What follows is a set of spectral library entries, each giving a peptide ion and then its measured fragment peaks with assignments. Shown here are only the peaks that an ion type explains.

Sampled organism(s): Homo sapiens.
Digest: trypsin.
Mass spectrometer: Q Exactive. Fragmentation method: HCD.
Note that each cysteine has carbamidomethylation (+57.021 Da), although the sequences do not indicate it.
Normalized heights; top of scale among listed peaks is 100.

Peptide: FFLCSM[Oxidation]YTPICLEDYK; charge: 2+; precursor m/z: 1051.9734
1) 183.150 16 internal PI-28
2) 199.108 5 internal TP
3) 211.144 11 internal PI
4) 215.139 4 internal LE-28
5) 233.165 8 internal FL-28
6) 235.075 12 internal SM[Oxidation]
7) 243.134 3 internal LE
8) 245.077 3 internal ED
9) 246.128 23 internal LC-28
10) 247.108 6 internal YT-18
11) 248.070 6 internal CS
12) 261.161 8 internal FL
13) 265.119 5 internal YT
14) 267.150 100 a2
15) 274.122 29 internal LC
16) 283.110 3 internal M[Oxidation]Y-28
17) 295.145 83 b2
18) 310.177 40 y2
19) 311.107 7 internal M[Oxidation]Y
20) 343.144 6 internal LCS-18
21) 358.164 7 internal LED
22) 361.156 4 internal LCS
23) 371.176 41 internal PIC
24) 377.093 7 internal CSM[Oxidation]-18
25) 394.142 3 internal M[Oxidation]YT-18
26) 395.103 17 internal CSM[Oxidation]
27) 398.140 4 internal SM[Oxidation]Y
28) 403.164 13 internal CLE
29) 408.231 10 b3
30) 412.153 3 internal M[Oxidation]YT
31) 421.190 3 internal FLC
32) 425.205 17 y3
33) 472.225 4 internal TPIC
34) 484.261 14 internal PICL
35) 499.187 4 internal SM[Oxidation]YT
36) 518.192 27 internal CLED
37) 536.234 9 y4-18
38) 554.247 22 y4
39) 558.168 4 internal CSM[Oxidation]Y
40) 613.304 18 internal PICLE
41) 667.333 25 y5
42) 728.330 43 internal PICLED
43) 809.351 4 y6-18
44) 827.361 43 y6
45) 940.441 7 y7
46) 1037.499 86 y8
47) 1120.528 4 y9-18
48) 1138.548 23 y9
49) 1301.609 9 y10
50) 1384.648 6 y11-64
51) 1631.720 5 y13-64
Probability correct: 0.99

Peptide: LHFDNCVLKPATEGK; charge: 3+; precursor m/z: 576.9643
1) 186.124 5 y2-18
2) 187.109 3 y2-17
3) 204.134 18 y2
4) 223.155 10 a2
5) 226.156 2 internal KP
6) 231.098 2 internal TE
7) 242.187 3 internal LK
8) 251.150 28 b2
9) 252.135 3 internal PAT-18
10) 253.133 100 y5(2+)
11) 257.140 3 internal HF-28
12) 263.104 4 internal FD
13) 270.144 6 internal PAT
14) 275.082 3 internal NC
15) 285.136 5 internal HF
16) 297.193 2 internal KPA
17) 314.151 3 b5(2+)
18) 315.166 6 y3-18
19) 333.178 3 y3
20) 377.149 4 internal FDN
21) 390.112 3 internal DNC
22) 398.224 6 b3
23) 399.186 9 internal PATE
24) 434.224 9 y4
25) 456.213 2 internal PATEG
26) 487.248 2 y5-18
27) 505.263 7 y5
28) 513.254 4 b4
29) 514.208 2 internal HFDN
30) 537.182 2 internal FDNC
31) 551.810 2 y10(2+)
32) 584.303 8 y6-18
33) 602.315 43 y6
34) 627.296 3 b5
35) 730.409 10 y7
36) 739.876 2 y13(2+)
37) 787.316 7 b6
38) 843.492 8 y8
39) 858.399 3 a7
40) 859.404 3 a7+i
41) 886.392 8 b7
42) 942.577 3 y9
43) 999.486 3 b8
Probability correct: 0.99

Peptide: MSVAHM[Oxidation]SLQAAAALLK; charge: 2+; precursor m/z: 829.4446
1) 181.109 15 internal AH-28
2) 185.129 11 internal AL
3) 187.107 17 internal SV
4) 191.086 14 a2
5) 201.070 22 b2-18
6) 209.104 30 internal AH
7) 214.118 19 internal AAA
8) 219.080 33 b2
9) 258.145 19 internal SVA
10) 260.197 83 y2
11) 300.138 62 b3-18
12) 318.149 18 b3
13) 373.284 38 y3
14) 444.320 38 y4
15) 498.251 50 a5
16) 501.235 54 b9(2+)
17) 515.357 22 y5
18) 526.247 60 b5
19) 527.743 23 b10-18(2+)
20) 536.753 100 b10(2+)
21) 572.274 38 b11(2+)
22) 609.284 22 b6-64
23) 657.432 31 y7
24) 855.388 22 b8-18
25) 873.400 37 b8
26) 937.458 43 b9-64
27) 985.612 49 y10
28) 1001.455 39 b9
29) 1068.644 47 y11-64
30) 1072.488 20 b10
31) 1079.529 22 b11-64
32) 1150.578 31 b12-64
33) 1214.552 26 b12
34) 1285.617 29 b13
Probability correct: 0.99

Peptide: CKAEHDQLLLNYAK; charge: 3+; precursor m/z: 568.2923
1) 199.181 25 internal LL-28
2) 200.139 22 y2-18
3) 201.123 10 y2-17
4) 207.113 12 internal YA-28
5) 218.151 64 y2
6) 227.176 21 internal LL
7) 228.135 43 internal LN
8) 235.108 11 internal YA
9) 249.099 16 internal EH-18
10) 250.118 28 internal NY-28
11) 253.094 32 internal HD
12) 267.109 22 internal EH
13) 271.122 15 b2-18
14) 272.106 20 b2-17
15) 278.114 31 internal NY
16) 289.134 14 b2
17) 305.126 11 b5-17(2+)
18) 313.640 21 b5(2+)
19) 320.136 9 internal AEH-18
20) 338.146 23 internal AEH
21) 341.218 35 internal LLN
22) 342.161 8 b3-18
23) 349.151 14 internal NYA
24) 355.235 10 internal QLL
25) 357.177 18 internal DQL
26) 360.170 13 b3
27) 362.149 15 b6-18(2+)
28) 362.641 18 b6-17(2+)
29) 371.154 65 b6(2+)
30) 381.214 54 y3
31) 391.200 27 internal LNY
32) 426.178 15 b7-18(2+)
33) 435.183 100 b7(2+)
34) 453.171 31 internal AEHD
35) 462.236 14 internal LNYA
36) 466.242 9 internal KAEH
37) 482.720 21 b8-18(2+)
38) 483.214 19 b8-17(2+)
39) 489.215 16 b4
40) 491.725 62 b8(2+)
41) 494.238 15 internal HDQL
42) 495.257 59 y4
43) 539.263 12 b9-18(2+)
44) 539.754 15 b9-17(2+)
45) 548.266 51 b9(2+)
46) 598.281 15 a5
47) 604.807 10 b10(2+)
48) 608.339 64 y5
49) 609.248 10 b5-17
50) 626.272 31 b5
51) 721.425 69 y6
52) 723.292 12 b6-18
53) 724.276 16 b6-17
54) 741.300 42 b6
55) 852.336 17 b7-17
56) 869.357 27 b7
57) 945.542 13 y8-17
58) 965.414 22 b8-17
59) 982.443 31 b8
60) 1095.519 24 b9
Probability correct: 0.99

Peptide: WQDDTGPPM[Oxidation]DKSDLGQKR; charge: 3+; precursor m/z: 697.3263
1) 298.120 46 b2-17
2) 301.194 6 y5(2+)
3) 303.215 6 y2
4) 314.100 6 internal DDT-18
5) 315.146 12 b2
6) 332.110 5 internal DDT
7) 389.132 5 internal DDTG
8) 413.147 17 b3-17
9) 431.275 5 y3
10) 457.178 13 internal PPM[Oxidation]D
11) 466.271 7 y8(2+)
12) 471.270 6 y4-17
13) 488.294 26 y4
14) 523.782 9 y9(2+)
15) 528.178 5 b4-17
16) 584.350 8 y5-17
17) 597.302 5 y10(2+)
18) 601.379 100 y5
19) 613.828 33 y11-64(2+)
20) 645.828 16 y11(2+)
21) 646.329 17 y11(2+)+i
22) 662.357 94 y12-64(2+)
23) 690.864 35 y13-64(2+)
24) 694.355 40 y12(2+)
25) 716.406 21 y6
26) 722.862 24 y13(2+)
27) 723.367 31 y13(2+)+i
28) 741.389 29 y14-64(2+)
29) 741.896 29 y14-64(2+)+i
30) 773.392 15 y14(2+)
31) 773.894 17 y14(2+)+i
32) 785.423 4 y7-18
33) 786.409 5 y7-17
34) 798.901 10 y15-64(2+)
35) 799.405 16 y15-64(2+)+i
36) 803.438 60 y7
37) 830.903 9 y15(2+)
38) 856.419 30 y16-64(2+)
39) 888.415 20 y16(2+)
40) 931.536 54 y8
41) 943.936 13 y17-17(2+)
42) 1046.565 35 y9
43) 1129.596 20 y10-64
44) 1193.588 5 y10
45) 1226.649 62 y11-64
46) 1290.661 21 y11
47) 1387.698 4 y12
Probability correct: 0.99